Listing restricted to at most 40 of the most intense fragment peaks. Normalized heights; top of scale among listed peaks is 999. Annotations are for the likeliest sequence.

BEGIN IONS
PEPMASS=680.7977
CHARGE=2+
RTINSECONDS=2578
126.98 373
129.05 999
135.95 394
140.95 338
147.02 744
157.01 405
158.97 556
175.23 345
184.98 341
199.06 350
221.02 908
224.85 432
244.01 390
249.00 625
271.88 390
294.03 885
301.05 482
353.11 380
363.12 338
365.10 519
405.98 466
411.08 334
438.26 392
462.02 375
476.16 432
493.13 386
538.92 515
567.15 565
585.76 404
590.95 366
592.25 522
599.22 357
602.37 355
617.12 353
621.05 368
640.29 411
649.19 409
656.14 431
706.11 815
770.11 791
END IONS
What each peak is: 147.02 [y1], 294.03 [y2], 365.10 [y3], 493.13 [y4], 656.14 [y5], 770.11 [y6], 249.00 [b2], 129.05 [y1-H2O], 221.02 [a2], 135.95 [imm(Y)]
Top hit: M(+15.99)TDQVNYQAM(+15.99)K (prob. 99%)
Elemental formula: C55H89N15O21S2; Calculated monoisotopic mass: 1359.5799 Da; Intensity explained: 35%; Bonds covered: 7 of 10; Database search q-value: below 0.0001; Protein: Multimerin-1 (MMRN1, Q13201); Species: Homo sapiens; Precursor neutral mass: 1359.581 Da; Stretches of unproven order: M1-T2, D3-V5

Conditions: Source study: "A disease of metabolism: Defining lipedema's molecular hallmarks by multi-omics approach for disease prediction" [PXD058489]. Species sampled: Homo sapiens. Proteolysis was carried out with trypsin. Source instrument: Orbitrap Fusion Lumos. Fragment masses are of low resolution, good to about 0.5 m/z.